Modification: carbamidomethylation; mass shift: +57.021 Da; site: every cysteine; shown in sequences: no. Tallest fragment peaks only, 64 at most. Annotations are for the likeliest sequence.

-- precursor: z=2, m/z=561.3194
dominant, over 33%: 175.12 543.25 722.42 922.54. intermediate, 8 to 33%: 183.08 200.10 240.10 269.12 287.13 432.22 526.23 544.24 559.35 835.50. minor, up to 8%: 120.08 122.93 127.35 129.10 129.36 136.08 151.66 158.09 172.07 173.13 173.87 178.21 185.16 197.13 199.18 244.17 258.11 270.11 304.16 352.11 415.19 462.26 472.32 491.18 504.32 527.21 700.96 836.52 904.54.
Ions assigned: y1+ = 175.12 | y4+ = 472.32 | y5+ = 559.35 | y6+ = 722.42 | y7+ = 835.50 | y8+ = 922.54 | b2+ = 200.10 | b3+ = 287.13 | y1-NH3+ = 158.09 | y8-H2O+ = 904.54 | b2-NH3+ = 183.08 | b3-H2O+ = 269.12 | b3-NH3+ = 270.11 | Y immonium = 136.08
Candidate: AQSIYSLALR
Reliability: confident
PTMs: none
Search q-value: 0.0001
Protein match: Interleukin-1 receptor-associated kinase 4-like (LOC113500756, A0A7E5W9X9)
Protein's organism: Trichoplusia ni
Measured neutral mass: 1120.624 Da

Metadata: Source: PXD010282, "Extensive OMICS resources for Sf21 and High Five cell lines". Species listed for the study: Spodoptera frugiperda and Trichoplusia ni. Enzyme: trypsin. Peaks come from MaxQuant's processed lists, in which most multiply charged fragments are given as 1+.